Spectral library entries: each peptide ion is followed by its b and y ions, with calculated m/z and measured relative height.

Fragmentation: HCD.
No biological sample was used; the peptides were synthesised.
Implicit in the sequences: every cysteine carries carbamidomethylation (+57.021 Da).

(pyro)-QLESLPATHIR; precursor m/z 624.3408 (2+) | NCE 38
175.119	9	y1
225.123	21	b2
288.203	3	y2
347.703	16	y6^2+
354.166	14	b3
425.262	6	y3
441.198	9	b4
526.310	9	y4
597.347	11	y5
694.399	100	y6
807.484	5	y7
894.516	6	y8

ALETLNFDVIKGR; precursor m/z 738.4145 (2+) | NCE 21
185.128	36	b2
232.140	41	y2
314.171	18	b3
360.235	22	y3
415.219	22	b4
473.319	20	y4
528.303	22	b5
531.309	9	y9^2+
572.388	36	y5
581.833	75	y10^2+
642.346	7	b6
646.354	92	y11^2+
687.415	33	y6
702.896	14	y12^2+
789.414	9	b7
834.483	32	y7
904.441	9	b8
948.526	100	y8
1003.509	11	b9
1061.610	33	y9
1116.594	11	b10
1162.658	33	y10
1291.700	22	y11

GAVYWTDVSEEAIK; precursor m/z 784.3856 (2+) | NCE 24
129.066	2	b2
147.113	7	y1
228.134	58	b3
260.197	3	y2
331.234	5	y3
391.198	23	b4
460.277	5	y4
577.277	21	b5
589.290	4	y10^2+
589.319	4	y5
670.822	20	y11^2+
676.351	25	y6
678.325	8	b6
720.356	4	y12^2+
775.420	8	y7
793.352	3	b7
890.447	35	y8
892.420	4	b8
991.494	100	y9
1177.573	78	y10
1308.574	1	b12
1340.637	31	y11
1421.658	1	b13

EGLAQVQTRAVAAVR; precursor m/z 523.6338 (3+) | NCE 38
175.119	44	y1
187.071	24	b2
274.187	3	y2
300.155	6	b3
345.224	5	y3
371.738	6	y7^2+
416.262	15	y4
422.262	17	y8^2+
486.291	44	y9^2+
515.330	7	y5
535.825	91	y10^2+
586.367	12	y6
599.854	80	y11^2+
635.373	100	y12^2+
691.915	10	y13^2+
720.426	13	y14^2+

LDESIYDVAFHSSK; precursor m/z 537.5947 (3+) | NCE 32
147.113	12	y1
229.118	81	b2
234.145	9	y2
303.156	4	y5^2+
321.177	33	y3
338.674	7	y6^2+
358.161	12	b3
388.208	10	y7^2+
445.193	16	b4
445.722	9	y8^2+
458.236	43	y4
527.254	46	y9^2+
558.277	4	b5
583.796	11	y10^2+
605.304	47	y5
627.312	23	y11^2+
676.341	78	y6
689.320	2	b12^2+
691.833	13	y12^2+
721.340	1	b6
749.346	20	y13^2+
775.410	47	y7
836.367	4	b7
890.437	71	y8
1053.500	100	y9
1166.584	9	y10
1253.616	8	y11